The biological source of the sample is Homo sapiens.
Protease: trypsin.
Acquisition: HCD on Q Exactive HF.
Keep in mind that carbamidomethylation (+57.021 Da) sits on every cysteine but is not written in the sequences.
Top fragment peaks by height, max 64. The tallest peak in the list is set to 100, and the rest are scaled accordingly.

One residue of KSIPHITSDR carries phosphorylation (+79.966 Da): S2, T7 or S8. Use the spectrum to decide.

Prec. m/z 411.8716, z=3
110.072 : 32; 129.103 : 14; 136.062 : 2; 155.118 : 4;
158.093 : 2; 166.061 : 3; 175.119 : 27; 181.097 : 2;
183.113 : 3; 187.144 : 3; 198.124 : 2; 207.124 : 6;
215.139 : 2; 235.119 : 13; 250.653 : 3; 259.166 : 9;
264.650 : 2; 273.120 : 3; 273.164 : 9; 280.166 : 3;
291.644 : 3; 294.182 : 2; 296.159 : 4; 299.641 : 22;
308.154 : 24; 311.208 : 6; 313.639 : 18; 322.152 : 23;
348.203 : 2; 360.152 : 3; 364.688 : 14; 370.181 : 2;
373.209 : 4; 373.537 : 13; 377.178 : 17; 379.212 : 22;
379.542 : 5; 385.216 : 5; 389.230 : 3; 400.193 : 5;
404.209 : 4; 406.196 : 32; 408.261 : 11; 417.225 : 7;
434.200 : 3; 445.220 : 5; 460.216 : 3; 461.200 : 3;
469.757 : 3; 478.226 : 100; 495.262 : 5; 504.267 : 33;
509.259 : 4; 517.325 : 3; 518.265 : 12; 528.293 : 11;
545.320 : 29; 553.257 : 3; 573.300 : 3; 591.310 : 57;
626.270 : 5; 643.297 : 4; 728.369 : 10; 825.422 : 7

It is on S2, making the peptide KS(+79.97)IPHITSDR. Checked against b5++ at 322.152, y4 at 478.226 and y5 at 591.310: S2 fits, no fit for T7. Take b5++ at 322.152, y4 at 478.226 and y5 at 591.310: this evidence fits S2 and not S8.

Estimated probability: 0.99
Interpreted peaks:
110.07 → immonium H
158.09 → y1-NH3
175.12 → y1
187.14 → int. IT-CO
198.12 → b2-H3PO4
207.12 → int. PH-CO
215.14 → int. IT
235.12 → int. PH
273.12 → y2-NH3
273.16 → b5-H3PO4++
296.16 → y5++
311.21 → b3-H3PO4
313.64 → b5-NH3++
322.15 → b5++
348.20 → int. IPH
360.15 → y3-NH3
364.69 → y6++
370.18 → b6-NH3++
377.18 → y3
379.21 → p-H3PO4+++
404.21 → y7-H2O++
406.20 → p-NH3+++
408.26 → b4-H3PO4
460.22 → y4-H2O
461.20 → y4-NH3
469.76 → y8++
478.23 → y4
504.27 → y9-H3PO4++
545.32 → b5-H3PO4
553.26 → y9++
573.30 → y5-H2O
591.31 → y5
626.27 → b5-NH3
643.30 → b5
728.37 → y6
825.42 → y7